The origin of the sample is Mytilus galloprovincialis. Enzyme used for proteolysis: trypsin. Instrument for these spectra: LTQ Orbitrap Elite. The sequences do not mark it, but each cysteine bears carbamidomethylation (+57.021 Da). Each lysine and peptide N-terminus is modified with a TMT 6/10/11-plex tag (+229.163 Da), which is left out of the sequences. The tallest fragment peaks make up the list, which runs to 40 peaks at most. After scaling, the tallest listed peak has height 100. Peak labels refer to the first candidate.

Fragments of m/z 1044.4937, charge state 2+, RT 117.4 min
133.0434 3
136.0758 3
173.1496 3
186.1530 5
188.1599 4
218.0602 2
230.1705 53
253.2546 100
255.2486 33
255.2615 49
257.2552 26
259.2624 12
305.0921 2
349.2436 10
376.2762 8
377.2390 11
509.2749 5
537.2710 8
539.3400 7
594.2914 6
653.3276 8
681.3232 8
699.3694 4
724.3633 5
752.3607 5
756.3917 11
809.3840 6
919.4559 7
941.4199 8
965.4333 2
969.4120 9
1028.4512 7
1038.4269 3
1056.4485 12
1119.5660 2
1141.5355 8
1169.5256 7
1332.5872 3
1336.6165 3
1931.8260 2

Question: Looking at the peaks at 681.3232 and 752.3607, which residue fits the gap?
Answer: It works out to 71.0375, which fits alanine (A) (residue mass 71.0371).

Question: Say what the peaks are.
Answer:
133.0434: Imm-C(cam)
136.0758: Imm-Y
230.1705: tag ion
305.0921: int(CGS)
349.2436: a1
376.2762: y1
377.2390: b1
509.2749: a2
537.2710: b2
539.3400: y2
594.2914: b3
653.3276: a4
681.3232: b4
699.3694: y3
724.3633: a5
752.3607: b5
756.3917: y4
809.3840: b6
919.4559: y5
941.4199: a7
969.4120: b7
1028.4512: a8
1038.4269: b8-H2O
1056.4485: b8
1119.5660: y7
1141.5355: a9
1169.5256: b9
1332.5872: b10
1336.6165: y9

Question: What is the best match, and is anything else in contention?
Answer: FCGSAGCSLYGCYK
Estimated confidence: 99%
Other possibilities: none in contention

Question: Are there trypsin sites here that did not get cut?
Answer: None were missed.

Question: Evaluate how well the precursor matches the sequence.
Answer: Using the theoretical m/z of 1044.4913, one obtains an error of +2.3 ppm.

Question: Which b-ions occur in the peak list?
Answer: b1, b2, b3, b4, b5, b6, b7, b8, b9 and b10.